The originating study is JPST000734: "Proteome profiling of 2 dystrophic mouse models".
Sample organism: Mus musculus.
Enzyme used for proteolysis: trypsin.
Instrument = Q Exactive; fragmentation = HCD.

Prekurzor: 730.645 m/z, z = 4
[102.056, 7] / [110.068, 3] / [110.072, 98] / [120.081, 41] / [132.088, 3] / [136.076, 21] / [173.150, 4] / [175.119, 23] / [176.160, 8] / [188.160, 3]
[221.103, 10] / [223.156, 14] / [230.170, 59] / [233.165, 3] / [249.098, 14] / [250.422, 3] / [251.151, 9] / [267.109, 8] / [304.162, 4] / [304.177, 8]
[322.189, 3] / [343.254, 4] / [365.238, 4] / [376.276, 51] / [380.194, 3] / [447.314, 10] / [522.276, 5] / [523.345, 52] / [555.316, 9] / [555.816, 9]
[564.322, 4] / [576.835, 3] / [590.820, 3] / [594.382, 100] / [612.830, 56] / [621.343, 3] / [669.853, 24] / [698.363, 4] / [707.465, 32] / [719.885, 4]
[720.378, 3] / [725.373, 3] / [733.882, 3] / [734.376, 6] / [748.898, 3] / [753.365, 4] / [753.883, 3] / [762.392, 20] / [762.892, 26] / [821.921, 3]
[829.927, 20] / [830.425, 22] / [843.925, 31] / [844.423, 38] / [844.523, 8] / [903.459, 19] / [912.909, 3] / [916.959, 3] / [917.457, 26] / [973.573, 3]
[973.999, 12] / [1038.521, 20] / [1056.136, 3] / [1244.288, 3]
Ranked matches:
1. (+229.16)-YETEK(+229.16)N(+0.98)NGAGYFLEHLAFK(+229.16), probability 0.75
2. (+229.16)-YETEK(+229.16)NN(+0.98)GAGYFLEHLAFK(+229.16), probability 0.25
Species: Mus musculus
Fragment ions for the leading candidate: 102.056: Imm-E, 110.072: Imm-H, 120.081: Imm-F, 136.076: Imm-Y, 223.156: internal HL-CO, 230.170: intact tag, 249.098: internal EH-H2O, 251.151: internal HL, 267.109: internal EH, 322.189: internal HLA, 365.238: a1, 376.276: y1, 380.194: internal LEH, 522.276: b2, 523.345: y2, 555.316: b5²⁺, 555.816: b5²⁺ M+1, 594.382: y3, 612.830: b6²⁺, 669.853: b7²⁺, 698.363: b8²⁺, 707.465: y4, 725.373: b9-NH3²⁺, 733.882: b9²⁺, 753.883: b10-NH3²⁺, 762.392: b10²⁺, 762.892: b10²⁺ M+1, 843.925: b11²⁺, 844.423: b11²⁺ M+1, 844.523: y5, 917.457: b12²⁺, 973.573: y6, 973.999: b13²⁺, 1038.521: b14²⁺